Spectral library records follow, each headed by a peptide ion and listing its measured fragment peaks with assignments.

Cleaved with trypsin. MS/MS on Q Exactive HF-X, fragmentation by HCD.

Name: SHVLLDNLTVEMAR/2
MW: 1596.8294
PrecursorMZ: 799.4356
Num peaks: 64
104.05 114 Imm-M
120.08 51
133.09 79
136.08 103
159.08 243
175.12 180 y1
186.09 54
187.07 481
197.11 67 a2
208.07 97
213.09 71
225.10 999 b2
244.10 78
257.13 53
258.11 512
261.09 71
315.13 66
324.17 858 b3
329.15 98
347.23 70
367.08 79
377.20 53 y3
419.16 52
426.17 64
437.26 270 b4
506.25 56 y4
517.34 52
550.34 80 b5
568.13 786
570.13 155
570.39 80
571.39 87
572.23 49
660.39 55
706.36 105 y6
747.41 73 y13-NH3++
747.91 157
803.43 64
804.50 96
811.44 92
811.94 244
867.45 55
875.95 100
876.46 356
911.48 131
911.98 529
913.46 50
933.49 169 y8
935.54 65
967.50 67
976.50 229
1025.01 84
1029.61 401
1033.02 62
1033.52 400
1048.52 312 y9
1049.55 176
1060.53 59
1069.04 218
1104.56 62
1161.61 334 y10
1180.62 77
1274.69 459 y11
1373.76 290 y12
Assignment confidence: 0.99

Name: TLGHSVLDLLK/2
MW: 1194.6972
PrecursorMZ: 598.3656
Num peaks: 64
100.08 147
101.07 89
110.07 103 Imm-H
120.08 234
127.09 70
129.10 636 y1-H2O
130.09 179 y1-NH3
136.08 359
145.10 287
147.11 381 y1
155.08 100
159.11 59
173.09 257
183.15 64
187.15 999 a2
193.10 161
195.09 110
199.18 144
212.11 228
215.14 187 b2
221.09 72
234.13 124
235.11 60
242.19 58 y2-H2O
258.15 65
260.20 117 y2
276.16 61
278.16 120
299.17 163
322.14 120
334.18 103
365.19 257
373.29 93 y3
391.25 92
393.18 90
409.23 57
413.22 80
462.78 129 y8++
473.78 59
477.33 74
478.27 56
482.29 70 y9-H2O++
491.30 226 y9++
506.27 60
516.31 86 b10-H2O++
547.84 59 y10++
576.32 533
589.36 66 precursor-H2O++
613.25 119
623.34 70
630.29 59
689.41 490
714.39 122
741.32 240
754.39 116
787.50 221 y7
802.50 377
823.44 141 b8
936.52 104 b9
940.49 100
953.65 196
965.56 74
981.58 183 y9
1022.58 282
Assignment confidence: 0.99